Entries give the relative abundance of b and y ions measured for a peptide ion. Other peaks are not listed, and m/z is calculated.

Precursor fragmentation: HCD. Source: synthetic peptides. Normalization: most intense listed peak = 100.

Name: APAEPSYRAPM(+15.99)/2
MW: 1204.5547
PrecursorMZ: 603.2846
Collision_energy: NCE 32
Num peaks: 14
166.0532 18 y1
169.0972 31 b2
240.1343 21 b3
263.1060 19 y2
369.1768 25 b4
419.1998 15 y7 2+
490.2442 5 y4
567.7661 13 y10 2+
653.3076 6 y5
740.3396 10 y6
837.3923 100 y7
966.4349 11 y8
1037.4720 19 y9
1040.5160 3 b10

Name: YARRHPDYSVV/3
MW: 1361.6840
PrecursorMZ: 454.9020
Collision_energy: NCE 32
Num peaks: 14
118.0863 52 y1
217.1547 3 y2
342.6881 4 b5 2+
391.2088 2 b3
391.2144 2 b6 2+
448.7279 89 b7 2+
530.2596 21 b8 2+
547.3099 3 b4
573.7756 100 b9 2+
600.3176 7 y10 2+
623.3098 21 b10 2+
684.3688 1 b5
896.4485 1 b7
1146.5439 1 b9

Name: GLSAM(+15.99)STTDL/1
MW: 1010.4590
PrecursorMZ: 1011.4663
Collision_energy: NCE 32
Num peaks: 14
171.1128 32 b2
247.1288 32 y2
258.1448 74 b3
329.1819 97 b4
348.1765 39 y3
449.2242 25 y4
476.2173 100 b5
536.2562 31 y5
563.2494 47 b6
664.2971 29 b7
683.2916 53 y6
754.3287 23 y7
841.3608 15 y8
880.3717 37 b9

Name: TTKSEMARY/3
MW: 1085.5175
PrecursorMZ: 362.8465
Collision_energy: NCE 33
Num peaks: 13
182.0812 2 y1
203.1026 2 b2
331.1976 1 b3
338.1823 8 y2
409.2194 49 y3
418.2296 5 b4
442.7184 5 y7 2+
493.2422 3 y8 2+
540.2599 30 y4
547.2722 3 b5
669.3025 15 y5
756.3345 100 y6
884.4294 2 y7

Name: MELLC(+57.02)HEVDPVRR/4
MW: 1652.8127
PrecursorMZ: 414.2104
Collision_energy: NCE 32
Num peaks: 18
175.1190 17 y1
261.0904 8 b2
264.1743 100 y4 2+
331.2201 1 y2
336.5175 3 y8 3+
374.1744 1 b3
389.8611 3 y9 3+
427.5558 5 y10 3+
430.2885 2 y3
435.7432 8 y7 2+
465.2505 1 y11 3+
504.2727 19 y8 2+
527.3412 22 y4
584.2880 22 y9 2+
640.8300 15 y10 2+
642.3682 1 y5
697.3721 1 y11 2+
741.4366 2 y6

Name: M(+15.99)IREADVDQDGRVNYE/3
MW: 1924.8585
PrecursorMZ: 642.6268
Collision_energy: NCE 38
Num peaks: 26
148.0604 34 y1
261.1267 3 b2
273.6389 1 b4 2+
309.1574 1 b5 2+
311.1237 21 y2
366.6709 11 b6 2+
369.1825 1 y6 2+
417.2278 4 b3
425.1667 2 y3
473.7186 3 b8 2+
546.2704 3 b4
617.3076 7 b5
680.3362 2 y5
701.8226 12 b12 2+
732.3345 100 b6
737.3577 44 y6
751.3568 2 b13 2+
808.3783 18 b14 2+
831.4029 13 b7
833.3768 2 y14 2+
852.3846 32 y7
946.4299 20 b8
980.4432 11 y8
1074.4884 1 b9
1095.4701 8 y9
1189.5154 2 b10

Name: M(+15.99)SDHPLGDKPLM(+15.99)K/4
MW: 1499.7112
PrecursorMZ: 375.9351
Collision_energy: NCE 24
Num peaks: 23
147.1128 21 y1
235.0747 2 b2
244.0839 2 b4 2+
252.6461 41 y4 2+
294.1482 10 y2
316.6936 14 y5 2+
338.8599 100 y9 3+
374.2071 7 y6 2+
377.6631 3 b7 2+
384.5462 14 y10 3+
402.7178 73 y7 2+
407.2323 14 y3
422.8885 21 y11 3+
451.8992 28 y12 3+
459.2599 28 y8 2+
487.1606 9 b4
504.2850 61 y4
507.7863 52 y9 2+
576.3157 5 y10 2+
604.2924 5 b11 2+
632.3800 4 y5
804.4284 6 y7
917.5125 4 y8

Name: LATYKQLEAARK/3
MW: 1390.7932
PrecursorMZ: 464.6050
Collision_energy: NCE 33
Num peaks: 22
147.1128 3 y1
185.1284 29 b2
223.1477 3 y4 2+
286.1761 4 b3
303.2139 3 y2
344.2110 2 y6 2+
374.2510 11 y3
408.2403 9 y7 2+
445.2881 43 y4
449.2395 1 b4
472.2878 45 y8 2+
545.3006 5 b10 2+
553.8195 28 y9 2+
574.3307 51 y5
604.3433 48 y10 2+
639.8619 53 y11 2+
687.4148 74 y6
705.3930 9 b6
815.4734 100 y7
943.5684 31 y8
1089.5939 1 b10
1106.6317 6 y9

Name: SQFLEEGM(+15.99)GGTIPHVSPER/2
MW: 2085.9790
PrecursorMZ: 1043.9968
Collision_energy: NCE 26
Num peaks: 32
175.1190 5 y1
216.0979 7 b2
363.1663 12 b3
401.2143 16 y3
476.2504 5 b4
488.2463 50 y4
587.3148 9 y5
605.2930 6 b5
724.3737 6 y6
734.3356 6 b6
741.8539 4 y14 2+
791.3570 3 b7
806.3752 5 y15 2+
821.4265 100 y7
862.9172 9 y16 2+
934.5105 6 y8
936.4515 15 y17 2+
938.3924 5 b8
995.4139 1 b9
1000.4807 1 y18 2+
1052.4353 2 b10
1092.5796 4 y10
1149.6011 12 y11
1153.4830 5 b11
1266.5671 13 b12
1296.6365 3 y12
1353.6580 12 y13
1482.7006 7 y14
1500.6787 1 b14
1599.7472 13 b15
1611.7432 4 y15
1686.7792 4 b16

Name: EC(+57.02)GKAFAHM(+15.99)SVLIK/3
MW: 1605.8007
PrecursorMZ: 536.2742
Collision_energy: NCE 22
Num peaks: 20
147.1128 50 y1
260.1969 11 y2
290.0805 24 b2
373.2809 4 y3
422.2415 22 y7 2+
451.2029 23 b8 2+
457.7600 11 y8 2+
524.7206 14 b9 2+
559.3813 17 y5
566.8128 24 y10 2+
617.7708 11 b11 2+
630.8603 7 y11 2+
659.3710 100 y12 2+
674.3129 43 b12 2+
693.3025 6 b6
706.4167 29 y6
730.8549 39 b13 2+
739.3864 9 y13 2+
764.3396 8 b7
843.4757 3 y7

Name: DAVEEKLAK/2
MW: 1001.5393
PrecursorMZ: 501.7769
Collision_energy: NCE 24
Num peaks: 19
147.1128 18 y1
187.0713 55 b2
218.1499 10 y2
286.1397 29 b3
331.2340 8 y3
359.2107 3 y6 2+
393.2056 1 b7 2+
408.7449 100 y7 2+
415.1823 7 b4
428.7242 1 b8 2+
444.2635 41 y8 2+
459.3289 13 y4
544.2249 5 b5
588.3715 30 y5
672.3199 3 b6
717.4141 100 y6
785.4039 8 b7
816.4825 43 y7
856.4411 15 b8

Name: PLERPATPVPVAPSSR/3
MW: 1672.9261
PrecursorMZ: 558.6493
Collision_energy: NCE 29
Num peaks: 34
175.1190 2 y1
211.1441 2 b2
223.6215 2 y4 2+
248.6475 1 b4 2+
259.1401 1 y5 2+
262.1510 1 y2
332.6925 1 b6 2+
340.1867 1 b3
349.1830 1 y3
357.2007 61 y7 2+
383.2163 12 b7 2+
431.7427 29 b8 2+
446.2358 21 y4
455.2613 1 y9 2+
481.2769 14 b9 2+
496.2878 1 b4
517.2729 31 y5
529.8033 6 b10 2+
579.3375 1 b11 2+
593.3406 1 b5
614.8561 1 b12 2+
616.3413 12 y6
664.3777 2 b6
667.8806 1 y13 2+
713.3940 100 y7
732.4019 4 y14 2+
765.4254 26 b7
788.9439 2 y15 2+
812.4625 2 y8
862.4781 1 b8
909.5153 1 y9
961.5466 37 b9
1157.6677 1 b11
1228.7048 1 b12